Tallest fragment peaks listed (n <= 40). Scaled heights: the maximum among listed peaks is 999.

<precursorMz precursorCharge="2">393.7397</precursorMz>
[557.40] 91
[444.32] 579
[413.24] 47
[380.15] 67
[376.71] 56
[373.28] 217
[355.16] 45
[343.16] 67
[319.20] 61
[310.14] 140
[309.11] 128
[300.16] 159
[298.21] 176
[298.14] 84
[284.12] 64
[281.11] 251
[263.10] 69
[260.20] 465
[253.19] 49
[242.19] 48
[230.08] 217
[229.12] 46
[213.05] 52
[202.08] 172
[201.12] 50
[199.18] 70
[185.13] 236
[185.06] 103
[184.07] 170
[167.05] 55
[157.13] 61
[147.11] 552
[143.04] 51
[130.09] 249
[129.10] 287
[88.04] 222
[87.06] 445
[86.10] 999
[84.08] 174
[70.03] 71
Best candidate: NDIALIK (confidence 65%); or NDIALLK (confidence 35%)
Leucine and isoleucine cannot be told apart here.
Fragment annotation (best match): 84.08: immonium K-NH3, 86.10: immonium L/I, 87.06: a1, 88.04: immonium D, 129.10: y1-H2O, 130.09: y1-NH3, 147.11: y1, 157.13: int IA-CO, 185.13: int IA, 201.12: int DI-CO, 202.08: a2, 213.05: b2-NH3, 229.12: int DI, 230.08: b2, 242.19: y2-H2O, 260.20: y2, 298.21: int IAL, 300.16: int DIA, 343.16: b3, 373.28: y3, 413.24: int DIAL, 444.32: y4, 557.40: y5

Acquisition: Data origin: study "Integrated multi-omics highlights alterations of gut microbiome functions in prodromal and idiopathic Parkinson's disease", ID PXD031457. Experimental condition: organism: human gut metagenome; material: feces. Peptides were generated by digestion with trypsin. What were the spectra measured on? Q Exactive HF.